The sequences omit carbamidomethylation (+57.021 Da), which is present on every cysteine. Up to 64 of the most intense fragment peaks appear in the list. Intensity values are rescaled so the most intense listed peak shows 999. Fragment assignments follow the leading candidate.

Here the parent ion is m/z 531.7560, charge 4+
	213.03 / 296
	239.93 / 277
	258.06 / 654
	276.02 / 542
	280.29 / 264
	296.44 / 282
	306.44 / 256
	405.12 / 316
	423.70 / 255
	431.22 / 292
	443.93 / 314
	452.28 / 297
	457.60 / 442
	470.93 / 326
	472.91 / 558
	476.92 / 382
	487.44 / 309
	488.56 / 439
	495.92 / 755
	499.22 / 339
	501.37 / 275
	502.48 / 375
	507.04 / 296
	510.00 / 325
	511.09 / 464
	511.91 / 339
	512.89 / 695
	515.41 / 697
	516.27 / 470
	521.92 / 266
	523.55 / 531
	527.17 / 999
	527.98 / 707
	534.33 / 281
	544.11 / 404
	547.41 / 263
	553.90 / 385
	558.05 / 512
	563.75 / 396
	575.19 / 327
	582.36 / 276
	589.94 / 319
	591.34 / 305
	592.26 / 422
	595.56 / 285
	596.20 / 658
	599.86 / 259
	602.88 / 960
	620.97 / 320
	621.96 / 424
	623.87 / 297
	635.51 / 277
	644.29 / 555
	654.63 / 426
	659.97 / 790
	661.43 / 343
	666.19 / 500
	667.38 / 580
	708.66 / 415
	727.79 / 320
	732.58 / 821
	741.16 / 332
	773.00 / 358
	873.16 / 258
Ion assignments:
* 258.06 = b_2
* 276.02 = y_2
* 405.12 = y_3
* 431.22 = y_7^2
* 495.92 = y_8^2
* 501.37 = b_8-18^2
* 602.88 = y_10^2
* 644.29 = b_5
* 661.43 = y_5
* 667.38 = y_11^2
* 732.58 = b_12^2
* 741.16 = y_12^2
Ranked matches:
1) KEEEKM[Oxidation]EVDEAEKKEEK, 99%
PTMs: oxidation on M6 | Molecular formula: C87H146N22O37S | Mass error: +0.4 ppm | Intensity explained: 24% | Organism: Homo sapiens | Neutral mass: 2122.995 Da

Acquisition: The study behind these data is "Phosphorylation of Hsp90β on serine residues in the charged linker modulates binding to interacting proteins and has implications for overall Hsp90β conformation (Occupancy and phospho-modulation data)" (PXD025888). The sample was prepared from Homo sapiens. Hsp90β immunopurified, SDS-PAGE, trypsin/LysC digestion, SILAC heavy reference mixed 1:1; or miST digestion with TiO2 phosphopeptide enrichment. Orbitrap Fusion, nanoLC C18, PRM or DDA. Run on Orbitrap Fusion. The fragment scans are low resolution (about ±0.5 m/z).